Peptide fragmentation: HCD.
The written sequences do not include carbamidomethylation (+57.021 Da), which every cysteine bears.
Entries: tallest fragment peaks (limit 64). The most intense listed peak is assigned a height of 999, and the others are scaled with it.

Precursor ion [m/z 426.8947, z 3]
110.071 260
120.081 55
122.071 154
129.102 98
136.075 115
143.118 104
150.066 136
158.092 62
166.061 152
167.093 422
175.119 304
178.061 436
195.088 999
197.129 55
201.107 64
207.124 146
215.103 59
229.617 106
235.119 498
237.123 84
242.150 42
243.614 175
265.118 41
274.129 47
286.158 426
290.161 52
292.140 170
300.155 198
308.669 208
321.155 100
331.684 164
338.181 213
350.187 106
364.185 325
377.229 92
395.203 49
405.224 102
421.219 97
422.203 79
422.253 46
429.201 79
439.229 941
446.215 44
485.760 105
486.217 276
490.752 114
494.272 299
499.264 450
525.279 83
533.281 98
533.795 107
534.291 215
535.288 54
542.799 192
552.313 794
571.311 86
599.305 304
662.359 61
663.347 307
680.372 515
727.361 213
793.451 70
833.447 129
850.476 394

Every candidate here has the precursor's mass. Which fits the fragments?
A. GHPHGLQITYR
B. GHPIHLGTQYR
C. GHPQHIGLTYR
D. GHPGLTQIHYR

Which one? A, GHPHGLQITYR. Matched fragment ions of the b and y series: 19 for A, 7 for B, 10 for C and 6 for D.

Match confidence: 0.99
Peak identities: imm H = 110.071; imm Y = 136.075; y1-NH3 = 158.092; a2 = 167.093; y1 = 175.119; b2 = 195.088; int HP-CO = 207.124; b4^2+ = 215.103; int HP = 235.119; int TY-CO = 237.123; int LQ = 242.150; b5^2+ = 243.614; int TY = 265.118; b3-H2O = 274.129; b3 = 292.140; b6^2+ = 300.155; y2-NH3 = 321.155; y5-H2O^2+ = 331.684; y2 = 338.181; b7^2+ = 364.185; int PHGL = 405.224; p-NH3^3+ = 421.219; y3-NH3 = 422.203; b4 = 429.201; y3 = 439.229; y8-NH3^2+ = 485.760; b5 = 486.217; y8^2+ = 494.272; int PHGLQ = 533.281; y9-H2O^2+ = 533.795; y4-NH3 = 535.288; y9^2+ = 542.799; y4 = 552.313; a6 = 571.311; b6 = 599.305; y5-H2O = 662.359; y5-NH3 = 663.347; y5 = 680.372; b7 = 727.361; y6 = 793.451; y7-NH3 = 833.447; y7 = 850.476